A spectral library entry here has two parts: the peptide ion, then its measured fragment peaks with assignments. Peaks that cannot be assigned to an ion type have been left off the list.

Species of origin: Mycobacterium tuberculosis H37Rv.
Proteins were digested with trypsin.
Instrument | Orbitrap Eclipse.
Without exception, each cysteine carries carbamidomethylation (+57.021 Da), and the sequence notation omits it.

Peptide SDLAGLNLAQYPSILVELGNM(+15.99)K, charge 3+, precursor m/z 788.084
<peaks>
136.076, 82 "imm. Y";
316.153, 43 "b3+";
401.216, 36 "y4-CH4SO+";
408.191, 23 "y3+";
465.216, 61 "y4+";
514.298, 24 "y5-CH4SO+";
578.300, 61 "y5+";
608.835, 42 "y11++";
643.339, 26 "a7+";
671.344, 25 "b7+";
707.340, 66 "y6+";
784.428, 30 "b8+";
806.409, 80 "y7+";
855.474, 31 "b9+";
919.489, 86 "y8+";
983.515, 29 "b10+";
1119.592, 31 "y10+";
1129.571, 23 "b11-NH3+";
1146.581, 45 "b11+";
1152.662, 40 "y11-CH4SO+";
1216.661, 100 "y11+";
1379.718, 23 "y12+"
</peaks>
Confidence: 0.99

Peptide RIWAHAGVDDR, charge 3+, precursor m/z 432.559
<peaks>
110.071, 88 "imm. H";
157.109, 4 "y1-H2O+";
158.093, 8 "y1-NH3+";
159.092, 4 "imm. W";
175.119, 42 "y1+";
181.109, 4 "AH-CO internal";
209.103, 5 "AH internal";
242.197, 4 "a2+";
270.192, 4 "b2+";
273.121, 6 "y2-NH3+";
290.147, 60 "y2+";
332.689, 34 "b5++";
368.205, 4 "b6++";
385.184, 6 "y7++";
388.148, 6 "y3-NH3+";
396.718, 9 "b7++";
405.174, 7 "y3+";
428.277, 7 "a3+";
456.273, 19 "b3+";
499.315, 62 "a4+";
503.767, 4 "b9++";
510.285, 6 "b4-NH3+";
527.310, 100 "b4+";
561.264, 46 "y5+";
632.300, 54 "y6+";
636.371, 5 "a5+";
664.367, 10 "b5+";
769.359, 4 "y7+"
</peaks>
Confidence: 0.99

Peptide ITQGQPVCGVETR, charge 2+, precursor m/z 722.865
<peaks>
133.043, 8 "imm. C(cam)";
175.119, 6 "y1+";
197.129, 7 "b2-H2O+";
215.138, 4 "b2+";
276.167, 8 "y2+";
314.146, 7 "QGQ internal";
325.188, 6 "b3-H2O+";
405.212, 4 "y3+";
459.231, 6 "y8++";
561.302, 9 "y5+";
606.797, 4 "y11-H2O++";
820.399, 4 "y7+";
917.453, 100 "y8+";
1045.507, 6 "y9+";
1102.531, 27 "y10+";
1230.599, 5 "y11+"
</peaks>
Confidence: 0.99